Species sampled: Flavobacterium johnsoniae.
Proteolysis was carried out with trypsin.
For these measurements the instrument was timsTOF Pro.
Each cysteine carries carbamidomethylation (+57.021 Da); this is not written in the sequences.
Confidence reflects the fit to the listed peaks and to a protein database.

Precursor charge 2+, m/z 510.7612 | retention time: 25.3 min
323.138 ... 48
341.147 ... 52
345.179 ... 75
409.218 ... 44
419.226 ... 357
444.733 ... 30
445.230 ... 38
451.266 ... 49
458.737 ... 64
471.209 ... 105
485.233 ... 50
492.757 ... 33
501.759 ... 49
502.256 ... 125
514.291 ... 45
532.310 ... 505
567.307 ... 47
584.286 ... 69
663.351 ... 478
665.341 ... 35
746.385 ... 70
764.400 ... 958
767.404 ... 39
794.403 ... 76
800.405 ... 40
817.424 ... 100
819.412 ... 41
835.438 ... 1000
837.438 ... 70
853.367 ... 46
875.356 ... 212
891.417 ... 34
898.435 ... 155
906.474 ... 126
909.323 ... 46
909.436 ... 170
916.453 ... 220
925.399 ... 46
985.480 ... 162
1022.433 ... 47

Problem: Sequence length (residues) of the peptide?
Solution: A total of 10 residues.

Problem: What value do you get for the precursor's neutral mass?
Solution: 1019.508 Da, i.e. (m/z − 1.00728) × 2.

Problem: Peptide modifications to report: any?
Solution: The answer is no.

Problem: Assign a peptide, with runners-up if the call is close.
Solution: NAATMIGQSK
ID confidence: confident, 99%

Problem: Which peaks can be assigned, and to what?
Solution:
b4-17 341.147
y3-17 345.179
y8-18^2+ 409.218
y4 419.226
y9-18^2+ 444.733
y9-17^2+ 445.230
precursor-18^2+ 501.759
y5 532.310
b6-18 584.286
y6 663.351
y7-18 746.385
y7 764.400
y8-18 817.424
y8 835.438
y9 906.474

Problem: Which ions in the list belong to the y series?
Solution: y4, y5, y6, y7, y8 and y9.

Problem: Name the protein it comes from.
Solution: L-glutamate gamma-semialdehyde dehydrogenase (BKM63_09760, A0A1J7CK39), residues 123 to 132 (not unique: other genes encoding it, 1).